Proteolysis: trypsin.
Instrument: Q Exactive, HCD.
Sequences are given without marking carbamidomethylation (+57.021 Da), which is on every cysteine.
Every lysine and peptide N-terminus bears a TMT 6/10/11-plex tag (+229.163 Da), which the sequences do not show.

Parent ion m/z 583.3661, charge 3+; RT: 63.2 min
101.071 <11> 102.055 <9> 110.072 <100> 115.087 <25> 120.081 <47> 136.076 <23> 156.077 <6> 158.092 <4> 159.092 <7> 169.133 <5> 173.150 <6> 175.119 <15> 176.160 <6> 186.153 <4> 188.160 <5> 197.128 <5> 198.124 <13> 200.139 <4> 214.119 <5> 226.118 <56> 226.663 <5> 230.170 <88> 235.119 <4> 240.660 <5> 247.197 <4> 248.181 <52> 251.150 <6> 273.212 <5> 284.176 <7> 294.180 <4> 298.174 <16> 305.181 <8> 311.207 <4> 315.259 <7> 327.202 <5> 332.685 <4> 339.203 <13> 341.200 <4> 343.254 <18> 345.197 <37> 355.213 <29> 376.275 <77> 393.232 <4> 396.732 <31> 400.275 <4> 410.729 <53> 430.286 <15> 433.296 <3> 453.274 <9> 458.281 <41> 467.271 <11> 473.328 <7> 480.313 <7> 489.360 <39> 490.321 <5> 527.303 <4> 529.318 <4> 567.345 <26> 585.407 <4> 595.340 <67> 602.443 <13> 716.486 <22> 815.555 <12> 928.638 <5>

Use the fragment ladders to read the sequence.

At charge 3+, a precursor m/z of 583.3661 gives a neutral mass of 1747.076 Da.

y series (read from the C-terminus; start 19.018, water plus a proton):
y1 376.275: +357.257 = K(+229.16)
y2 489.360: +113.085 = L/I
y3 602.443: +113.083 = L/I
y4 716.486: +114.043 = N
y5 815.555: +99.069 = V
y6 928.638: +113.083 = L/I
Gap between the last y ion and the whole peptide (MH+): 819.45 = unidentified residues

b ladder, read from the N-terminal end, beginning with a proton (1.007):
b1 345.197: +344.190 = D with the terminal +229.16
b2 458.281: +113.084 = L/I
b3 595.340: +137.059 = H

Joining the ladders at b 595.340 and y 928.638: 225.11 = maybe P + Q; order not shown

Sequence with mass gaps: DLH[225.11 Da]LVNLLK. Any L could be I.

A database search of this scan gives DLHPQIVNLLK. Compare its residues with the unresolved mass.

- PQ: calculated 225.111, observed 225.11
The peptide's calculated mass is 1747.076 Da.

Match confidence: 0.99
Assignments: imm Q = 101.071, imm H = 110.072, internal-PQ-CO = 198.124, internal-VN = 214.119, internal-PQ = 226.118, cleaved tag = 230.170, internal-HP = 235.119, internal-LH = 251.150, b3++ = 298.174, internal-IVN = 327.202, internal-PQI = 339.203, b1+ = 345.197, y1+ = 376.275, b5++ = 410.729, a2+ = 430.286, b2+ = 458.281, b6++ = 467.271, y2+ = 489.360, a3+ = 567.345, b3+ = 595.340, y3+ = 602.443, y4+ = 716.486, y5+ = 815.555, y6+ = 928.638